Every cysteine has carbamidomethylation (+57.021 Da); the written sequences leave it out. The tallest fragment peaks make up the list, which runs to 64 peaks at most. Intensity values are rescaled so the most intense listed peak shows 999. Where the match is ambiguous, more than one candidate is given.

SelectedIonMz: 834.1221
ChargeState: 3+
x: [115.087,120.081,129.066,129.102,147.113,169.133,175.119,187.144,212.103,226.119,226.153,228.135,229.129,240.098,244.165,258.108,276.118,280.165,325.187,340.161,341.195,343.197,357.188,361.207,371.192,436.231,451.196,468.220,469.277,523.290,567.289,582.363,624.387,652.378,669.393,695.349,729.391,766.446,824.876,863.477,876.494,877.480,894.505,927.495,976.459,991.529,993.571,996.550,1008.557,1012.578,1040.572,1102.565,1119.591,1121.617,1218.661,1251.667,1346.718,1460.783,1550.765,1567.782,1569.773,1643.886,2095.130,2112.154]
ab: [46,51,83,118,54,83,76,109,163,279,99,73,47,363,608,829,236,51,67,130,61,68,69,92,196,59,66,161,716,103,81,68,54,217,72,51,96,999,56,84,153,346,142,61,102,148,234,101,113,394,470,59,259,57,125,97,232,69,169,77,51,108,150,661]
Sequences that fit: {"SSTIPSRPTIPNQQVQPSLPQPK": "very high"}
PTMs: none
Formula: C109H182N32O35
Theoretical neutral mass: 2499.3445 Da
Share of listed intensity explained: 73%
Bonds covered: 14 of 22
Species: Spodoptera frugiperda
Measured neutral mass: 2499.344 Da
Order not shown by the fragments: S1-T3, P5-R7, P8-T9, P11-N12, P20-Q21
What each peak is:
| m/z | ion |
|---|---|
| 129.102 | y1-18 |
| 147.113 | y1 |
| 212.103 | internal-PN |
| 226.119 | internal-QP |
| 226.153 | y2-18 |
| 228.135 | internal-QV |
| 244.165 | y2 |
| 258.108 | b3-18 |
| 276.118 | b3 |
| 325.187 | internal-IPN |
| 340.161 | internal-PNQ |
| 341.195 | internal-PSR |
| 371.192 | b4-18 |
| 468.220 | internal-PNQQ |
| 469.277 | y4 |
| 523.290 | internal-PTIPN |
| 567.289 | internal-PNQQV |
| 582.363 | y5 |
| 652.378 | internal-PSRPTI |
| 669.393 | y6 |
| 695.349 | internal-PNQQVQ |
| 729.391 | b7 |
| 766.446 | y7 |
| 876.494 | y8-18 |
| 877.480 | y8-17 |
| 894.505 | y8 |
| 927.495 | b9 |
| 993.571 | y9 |
| 1012.578 | a10 |
| 1040.572 | b10 |
| 1251.667 | b12 |
| 1460.783 | y13 |
| 2095.130 | y19-17 |
| 2112.154 | y19 |

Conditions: Species in the dataset: Spodoptera frugiperda and Trichoplusia ni. The sample: strain: Sf21; material: cells; extract: tryptic peptides, high pH reversed-phase prefractionated; method: MaxQuant Andromeda peak list, HCD FTMS. Protease used: trypsin. Processing: isotope clusters collapsed and converted to charge 1; other peaks left as measured.